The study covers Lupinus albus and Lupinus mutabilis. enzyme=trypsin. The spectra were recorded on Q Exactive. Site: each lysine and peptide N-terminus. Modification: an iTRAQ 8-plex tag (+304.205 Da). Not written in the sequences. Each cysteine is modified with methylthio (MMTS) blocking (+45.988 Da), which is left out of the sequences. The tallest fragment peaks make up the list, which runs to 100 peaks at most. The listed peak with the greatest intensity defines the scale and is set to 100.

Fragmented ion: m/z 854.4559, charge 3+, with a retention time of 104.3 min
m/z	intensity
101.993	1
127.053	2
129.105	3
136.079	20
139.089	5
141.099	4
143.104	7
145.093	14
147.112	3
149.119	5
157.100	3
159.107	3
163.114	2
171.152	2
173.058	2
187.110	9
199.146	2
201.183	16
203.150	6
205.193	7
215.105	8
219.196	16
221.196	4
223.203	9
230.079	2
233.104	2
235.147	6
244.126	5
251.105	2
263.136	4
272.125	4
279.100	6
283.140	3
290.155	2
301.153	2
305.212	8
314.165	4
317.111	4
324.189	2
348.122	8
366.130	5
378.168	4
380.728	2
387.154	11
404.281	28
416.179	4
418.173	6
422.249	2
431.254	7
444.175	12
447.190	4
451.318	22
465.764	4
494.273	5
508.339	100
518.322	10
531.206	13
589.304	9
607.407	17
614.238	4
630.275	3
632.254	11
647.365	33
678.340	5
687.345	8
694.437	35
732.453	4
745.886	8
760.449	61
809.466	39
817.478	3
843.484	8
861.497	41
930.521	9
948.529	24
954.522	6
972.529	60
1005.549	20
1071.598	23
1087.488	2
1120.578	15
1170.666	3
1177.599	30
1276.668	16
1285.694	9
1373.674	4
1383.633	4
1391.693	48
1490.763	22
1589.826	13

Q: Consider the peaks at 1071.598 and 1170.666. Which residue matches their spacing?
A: The observed gap, 99.068, agrees with the residue mass of valine (V), 99.068.

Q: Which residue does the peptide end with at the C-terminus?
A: Lysine, written K.

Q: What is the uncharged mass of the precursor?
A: 2560.346 Da, obtained as 3 × (m/z − 1.00728).

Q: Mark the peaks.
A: 263.136 internal-VY | 272.125 internal-N(deam)GV | 305.212 whole tag | 317.111 internal-SGN(deam)G | 366.130 internal-YDS | 378.168 internal-VYD | 404.281 b1 | 451.318 y1 | 508.339 y2 | 518.322 b2 | 607.407 y3 | 647.365 b3 | 694.437 y4 | 732.453 a4 | 760.449 b4 | 809.466 y5 | 843.484 b5-H2O | 861.497 b5 | 930.521 b6-H2O | 948.529 b6 | 954.522 y6-H2O | 972.529 y6 | 1005.549 b7 | 1071.598 y7 | 1120.578 b8 | 1170.666 y8 | 1177.599 b9 | 1276.668 b10 | 1285.694 y9 | 1373.674 b11-H2O | 1391.693 b11 | 1490.763 b12 | 1589.826 b13

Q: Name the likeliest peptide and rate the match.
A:
1. VNEITSGN(deam)GVDVVYDSVGK: 99%

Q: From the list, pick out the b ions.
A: b1, b2, b3, b4, b5, b6, b7, b8, b9, b10, b11, b12 and b13.